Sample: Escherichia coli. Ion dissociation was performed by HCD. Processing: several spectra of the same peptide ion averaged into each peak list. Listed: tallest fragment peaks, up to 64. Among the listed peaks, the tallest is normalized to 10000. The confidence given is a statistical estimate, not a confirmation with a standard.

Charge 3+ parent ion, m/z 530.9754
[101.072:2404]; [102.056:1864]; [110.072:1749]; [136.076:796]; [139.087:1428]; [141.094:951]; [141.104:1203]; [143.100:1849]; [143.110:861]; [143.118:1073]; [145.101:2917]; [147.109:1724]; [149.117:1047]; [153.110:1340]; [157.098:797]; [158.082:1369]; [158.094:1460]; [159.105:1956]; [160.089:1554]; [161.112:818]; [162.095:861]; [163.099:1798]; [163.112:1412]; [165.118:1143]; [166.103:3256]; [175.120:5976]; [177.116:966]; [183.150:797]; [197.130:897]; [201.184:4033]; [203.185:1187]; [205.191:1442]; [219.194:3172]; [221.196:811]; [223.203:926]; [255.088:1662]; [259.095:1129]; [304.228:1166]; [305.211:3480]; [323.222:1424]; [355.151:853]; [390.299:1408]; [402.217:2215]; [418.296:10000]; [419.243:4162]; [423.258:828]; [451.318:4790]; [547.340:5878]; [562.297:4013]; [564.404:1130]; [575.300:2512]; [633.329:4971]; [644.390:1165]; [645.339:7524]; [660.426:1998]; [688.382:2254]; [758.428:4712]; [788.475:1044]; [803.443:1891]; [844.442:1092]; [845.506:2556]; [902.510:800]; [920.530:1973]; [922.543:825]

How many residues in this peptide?
13 residues.

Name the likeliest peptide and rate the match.
(itraq8)-IELQGIAGTSAAR
Estimated probability: 99%

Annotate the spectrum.
* 175.120 = y1
* 159.105 = y3^2
* 562.297 = y6
* 633.329 = y7
* 803.443 = y9
* 402.217 = y9^2
* 418.296 = b1
* 547.340 = b2
* 660.426 = b3
* 788.475 = b4
* 845.506 = b5
* 158.094 = y1-NH3
* 390.299 = a1
* 101.072 = Q immonium
* 102.056 = E immonium
* 305.211 = intact tag

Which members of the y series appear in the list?
y1, y3, y6, y7 and y9.

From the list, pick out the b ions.
b1, b2, b3, b4 and b5.

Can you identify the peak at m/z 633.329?
That's y7 at m/z 633.329, in other words the last 7 residues (AGTSAAR), charge 1+.

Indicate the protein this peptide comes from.
Ribose import binding protein RbsB (rbsB, P02925), residues 152 to 164.